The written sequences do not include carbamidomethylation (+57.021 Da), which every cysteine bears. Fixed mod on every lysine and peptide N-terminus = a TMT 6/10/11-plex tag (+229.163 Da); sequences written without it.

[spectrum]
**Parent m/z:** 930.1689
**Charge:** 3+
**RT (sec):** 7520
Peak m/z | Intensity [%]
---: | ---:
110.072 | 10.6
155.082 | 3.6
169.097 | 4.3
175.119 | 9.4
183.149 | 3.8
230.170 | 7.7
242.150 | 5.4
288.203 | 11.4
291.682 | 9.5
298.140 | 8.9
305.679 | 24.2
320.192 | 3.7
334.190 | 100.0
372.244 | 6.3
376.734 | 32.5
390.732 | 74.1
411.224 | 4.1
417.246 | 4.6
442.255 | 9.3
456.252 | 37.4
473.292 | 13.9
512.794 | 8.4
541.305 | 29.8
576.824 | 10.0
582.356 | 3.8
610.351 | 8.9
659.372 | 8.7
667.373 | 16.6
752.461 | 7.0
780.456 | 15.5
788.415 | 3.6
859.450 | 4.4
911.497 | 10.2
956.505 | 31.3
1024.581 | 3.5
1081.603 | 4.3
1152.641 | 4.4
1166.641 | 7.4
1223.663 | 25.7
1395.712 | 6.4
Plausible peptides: {"AATHGLMLGALQGDGPLPAELEELR": "confident, 99%"}
Mods: only the fixed ones; Elemental formula: C119[13C]4H203N32[15N]O38S; Share of listed intensity explained: 90%; Bonds covered: 19 of 24; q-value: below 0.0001; Protein match: RUS family member 1 (RUSF1, Q96GQ5)
Assigned peaks:
m/z 334.190: b_5++
m/z 390.732: b_6++
m/z 456.252: b_7++
m/z 956.505: y_8
m/z 541.305: b_9++
m/z 1223.663: y_11
m/z 305.679: b_4++
m/z 667.373: b_5
m/z 780.456: b_6
m/z 473.292: b_3
m/z 288.203: y_2
m/z 110.072: imm(H)
m/z 911.497: b_7
m/z 576.824: b_10++
m/z 175.119: y_1
m/z 298.140: internal PAE
m/z 610.351: b_4
m/z 659.372: y_5
m/z 512.794: b_8++
m/z 230.170: whole tag
m/z 1166.641: y_10
m/z 752.461: a_6
m/z 1395.712: y_13
m/z 372.244: b_2
m/z 242.150: internal LQ
m/z 417.246: y_3
m/z 1152.641: b_10
m/z 859.450: y_7
m/z 169.097: internal PA
m/z 1081.603: b_9
m/z 411.224: internal LPAE
m/z 582.356: a_4
m/z 788.415: y_6
m/z 155.082: internal GP
m/z 1024.581: b_8

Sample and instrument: Organism: Homo sapiens. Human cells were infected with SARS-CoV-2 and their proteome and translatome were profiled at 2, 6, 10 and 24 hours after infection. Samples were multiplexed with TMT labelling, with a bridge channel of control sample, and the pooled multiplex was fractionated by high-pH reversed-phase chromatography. The sample: run type: fraction series; material: cells; fraction: 4. Protease: trypsin. How were the spectra acquired? On Q Exactive HF, using HCD.